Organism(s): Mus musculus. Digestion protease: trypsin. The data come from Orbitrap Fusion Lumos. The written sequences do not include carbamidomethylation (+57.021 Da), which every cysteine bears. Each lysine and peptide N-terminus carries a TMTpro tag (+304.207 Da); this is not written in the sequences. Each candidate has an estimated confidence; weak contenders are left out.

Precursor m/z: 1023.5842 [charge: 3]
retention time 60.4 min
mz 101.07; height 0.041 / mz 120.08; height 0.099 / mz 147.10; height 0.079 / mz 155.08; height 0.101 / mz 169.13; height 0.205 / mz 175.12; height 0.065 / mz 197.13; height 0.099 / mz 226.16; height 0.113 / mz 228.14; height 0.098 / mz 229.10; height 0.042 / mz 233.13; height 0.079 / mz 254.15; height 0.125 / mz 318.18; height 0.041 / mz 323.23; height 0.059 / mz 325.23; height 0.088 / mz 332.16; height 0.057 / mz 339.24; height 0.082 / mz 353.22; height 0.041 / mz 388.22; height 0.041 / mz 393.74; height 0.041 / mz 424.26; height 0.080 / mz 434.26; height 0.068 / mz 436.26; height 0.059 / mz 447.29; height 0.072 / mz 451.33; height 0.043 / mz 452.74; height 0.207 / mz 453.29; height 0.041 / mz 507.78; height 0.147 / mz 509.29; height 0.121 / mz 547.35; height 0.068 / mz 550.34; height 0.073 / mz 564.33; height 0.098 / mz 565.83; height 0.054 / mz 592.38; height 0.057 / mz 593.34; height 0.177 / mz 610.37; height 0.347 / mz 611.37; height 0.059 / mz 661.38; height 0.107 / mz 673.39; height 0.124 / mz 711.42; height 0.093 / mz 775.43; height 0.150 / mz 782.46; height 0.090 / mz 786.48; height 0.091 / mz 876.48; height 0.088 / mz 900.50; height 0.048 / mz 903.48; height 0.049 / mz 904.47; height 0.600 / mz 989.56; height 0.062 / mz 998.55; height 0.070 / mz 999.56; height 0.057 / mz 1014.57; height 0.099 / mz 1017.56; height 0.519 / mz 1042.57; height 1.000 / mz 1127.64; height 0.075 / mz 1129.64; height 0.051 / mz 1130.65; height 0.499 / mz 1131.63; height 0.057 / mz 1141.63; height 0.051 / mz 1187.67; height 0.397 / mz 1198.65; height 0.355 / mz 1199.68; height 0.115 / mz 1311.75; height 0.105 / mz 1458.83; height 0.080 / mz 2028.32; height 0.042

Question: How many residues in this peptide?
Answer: Residue count: 26.

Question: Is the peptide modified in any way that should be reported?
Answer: Negative.

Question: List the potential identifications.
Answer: ELNNEILGPVVQFLGVPYATPPLGAR
Conf.: 0.99

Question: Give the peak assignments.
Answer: 101.07: Q immonium | 120.08: F immonium | 155.08: int. GP | 169.13: int. PV-CO | 175.12: y1 | 197.13: int. PV | 228.14: int. LN | 229.10: int. NN | 254.15: int. GPV | 318.18: int. FLG | 332.16: int. PYA | 353.22: int. GPVV | 424.26: int. PVVQ | 434.26: b1 | 436.26: int. PPLGA | 547.35: b2 | 593.34: y6-NH3 | 610.37: y6 | 661.38: b3 | 711.42: y7 | 775.43: b4 | 782.46: y8 | 876.48: a5 | 904.47: b5 | 989.56: a6 | 1017.56: b6 | 1042.57: y10 | 1130.65: b7 | 1141.63: y11 | 1187.67: b8 | 1198.65: y12 | 1311.75: y13 | 1458.83: y14

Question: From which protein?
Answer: Neuroligin-2 (Nlgn2, Q69ZK9), residues 57 to 82.